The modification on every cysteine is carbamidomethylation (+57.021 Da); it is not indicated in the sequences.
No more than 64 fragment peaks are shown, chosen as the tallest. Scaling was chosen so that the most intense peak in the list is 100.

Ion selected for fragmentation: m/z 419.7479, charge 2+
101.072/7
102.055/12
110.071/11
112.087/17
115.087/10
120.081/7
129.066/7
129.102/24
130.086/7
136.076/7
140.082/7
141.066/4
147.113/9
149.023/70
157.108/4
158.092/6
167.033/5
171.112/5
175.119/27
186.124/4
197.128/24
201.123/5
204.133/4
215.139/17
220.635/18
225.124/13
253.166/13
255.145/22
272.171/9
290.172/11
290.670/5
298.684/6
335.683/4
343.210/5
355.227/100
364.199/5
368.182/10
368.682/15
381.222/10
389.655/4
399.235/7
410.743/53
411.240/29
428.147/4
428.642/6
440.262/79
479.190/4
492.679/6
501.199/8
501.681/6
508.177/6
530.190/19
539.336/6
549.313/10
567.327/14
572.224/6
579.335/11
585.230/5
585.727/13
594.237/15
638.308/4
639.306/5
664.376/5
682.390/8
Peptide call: ELRPAPR
Posterior probability: 0.99
Could also be: none
Elemental formula: C36H63N13O10; Theoretical neutral mass: 837.4821 Da; Precursor error: -1.0 ppm; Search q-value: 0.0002; Precursor neutral mass: 837.481 Da
Matched peaks: 102.055: a_1, 112.087: imm R-NH3, 157.108: y_1-H2O, 158.092: y_1-NH3, 175.119: y_1, 215.139: a_2, 220.635: y_4²⁺, 225.124: b_2-H2O, 255.145: y_2-NH3, 272.171: y_2, 290.172: y_5-NH3²⁺, 298.684: y_5²⁺, 343.210: y_3, 355.227: y_6²⁺, 381.222: b_3-H2O, 399.235: b_3, 410.743: prec-H2O²⁺, 411.240: prec-NH3²⁺, 440.262: y_4, 549.313: b_5-H2O, 567.327: b_5, 579.335: y_5-NH3, 664.376: b_6

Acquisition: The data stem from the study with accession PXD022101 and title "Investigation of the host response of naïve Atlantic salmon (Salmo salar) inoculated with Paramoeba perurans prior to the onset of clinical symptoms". Origin (species): Salmo salar. Digested with trypsin. Recorded with HCD fragmentation (instrument: Q Exactive).